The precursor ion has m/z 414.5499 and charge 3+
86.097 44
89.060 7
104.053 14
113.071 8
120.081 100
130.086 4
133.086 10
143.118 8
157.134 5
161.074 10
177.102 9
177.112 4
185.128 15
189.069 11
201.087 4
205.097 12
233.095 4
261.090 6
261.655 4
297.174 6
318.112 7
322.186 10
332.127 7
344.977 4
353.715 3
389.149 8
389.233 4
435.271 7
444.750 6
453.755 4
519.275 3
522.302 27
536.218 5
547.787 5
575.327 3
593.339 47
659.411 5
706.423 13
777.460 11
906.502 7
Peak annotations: 185.128 y(1), 322.186 y(2), 435.271 y(3), 522.302 y(4), 261.655 y(4)++, 593.339 y(5), 297.174 y(5)++, 706.423 y(6), 353.715 y(6)++, 777.460 y(7), 389.233 y(7)++, 906.502 y(8), 453.755 y(8)++, 519.275 y(9)++, 547.787 y(10)++, 205.097 b(2), 536.218 b(5), 575.327 y(5)-H2O, 444.750 y(8)-H2O++, 177.102 a(2), 161.074 internal GM-CO, 189.069 internal GM, 201.087 internal EA, 233.095 internal ME-CO, 261.090 internal ME, 318.112 internal GME, 332.127 internal MEA, 389.149 internal GMEA, 86.097 imm. L/I, 104.053 imm. M, 120.081 imm. F
ID: FGMEAIASLHR[Label:13C(6)15N(4)] [secure, 99%]
PTMs: a heavy SILAC label on R11
Formula: C48[13C]6H86N12[15N]4O15S
Monoisotopic mass: 1240.6262 Da
Precursor mass error: +1.3 ppm
Explained intensity: 88%
Cleavages seen: 10 of 10
Precursor neutral mass: 1240.628 Da

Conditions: Taxonomy: Drosophila melanogaster. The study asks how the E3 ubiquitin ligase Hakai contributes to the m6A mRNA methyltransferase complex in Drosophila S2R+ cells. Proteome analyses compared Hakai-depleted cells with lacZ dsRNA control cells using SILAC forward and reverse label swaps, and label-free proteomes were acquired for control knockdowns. Digestion protease: trypsin. Acquisition details: instrument Q Exactive Plus, fragmentation HCD.